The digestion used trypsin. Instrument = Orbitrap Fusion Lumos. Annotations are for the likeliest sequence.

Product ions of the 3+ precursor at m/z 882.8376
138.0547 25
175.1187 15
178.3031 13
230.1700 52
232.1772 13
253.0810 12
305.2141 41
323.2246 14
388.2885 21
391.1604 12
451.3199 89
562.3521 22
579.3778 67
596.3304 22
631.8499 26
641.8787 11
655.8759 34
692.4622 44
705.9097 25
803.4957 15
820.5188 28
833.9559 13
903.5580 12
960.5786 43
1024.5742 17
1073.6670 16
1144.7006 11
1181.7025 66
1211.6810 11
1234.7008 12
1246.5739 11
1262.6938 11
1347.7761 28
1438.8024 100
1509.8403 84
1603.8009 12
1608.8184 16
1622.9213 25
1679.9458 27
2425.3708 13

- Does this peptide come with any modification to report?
  Yes - a TMTpro tag on the N-terminus, a TMTpro tag on K2, oxidation on M11 and a TMTpro tag on K15.

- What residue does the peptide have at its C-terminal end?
  The residue is lysine (K).

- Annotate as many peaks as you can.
  305.21,whole tag
451.32,y1
562.35,y2-NH3
579.38,y2
655.88,b6^2
692.46,y3
803.50,y4-NH3
820.52,y4
903.56,y5-CH4SO
960.58,y6-CH4SO
1024.57,y6
1073.67,y7-CH4SO
1144.70,y8-CH4SO
1181.70,b5
1438.80,b7
1509.84,b8
1622.92,b9
1679.95,b10

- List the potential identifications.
  [TMTpro]-SK[TMTpro]IEDEQALGM[Oxidation]QLQK[TMTpro]
Chance of being right: 0.99

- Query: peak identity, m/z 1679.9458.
  Ion: b10. m/z: 1679.9458. Corresponds to the first 10 residues (SKIEDEQALG), charge 1+.

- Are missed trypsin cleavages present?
  Yes, 1: after K2.